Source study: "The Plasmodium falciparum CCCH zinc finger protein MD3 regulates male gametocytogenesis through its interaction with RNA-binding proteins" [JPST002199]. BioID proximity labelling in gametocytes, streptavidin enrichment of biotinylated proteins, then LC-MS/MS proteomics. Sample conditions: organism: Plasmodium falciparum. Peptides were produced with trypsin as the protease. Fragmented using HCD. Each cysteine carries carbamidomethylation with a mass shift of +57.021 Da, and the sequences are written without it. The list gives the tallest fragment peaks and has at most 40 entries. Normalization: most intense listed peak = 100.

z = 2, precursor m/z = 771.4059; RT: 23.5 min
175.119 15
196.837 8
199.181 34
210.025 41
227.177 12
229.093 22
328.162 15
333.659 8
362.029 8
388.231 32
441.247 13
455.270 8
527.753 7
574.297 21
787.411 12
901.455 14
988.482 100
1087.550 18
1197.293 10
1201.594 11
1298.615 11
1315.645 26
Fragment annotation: 175.119 [y1]; 199.181 [a2]; 227.177 [b2]; 229.093 [NN internal]; 328.162 [NNV internal]; 388.231 [y3]; 441.247 [INNV internal]; 455.270 [b4]; 574.297 [y5]; 787.411 [y7]; 901.455 [y8]; 988.482 [y9]; 1087.550 [y10]; 1201.594 [y11]; 1298.615 [y12-NH3]; 1315.645 [y12]
Ranked matches: {"IINNVSNNVADNVR": 0.99}
Molecular formula: C63H108N22O23 | Calculated mass: 1540.7958 Da | Share of listed intensity explained: 81% | Measured neutral mass: 1540.797 Da | Order not shown by the fragments: N8-V9, A10-D11, N12-V13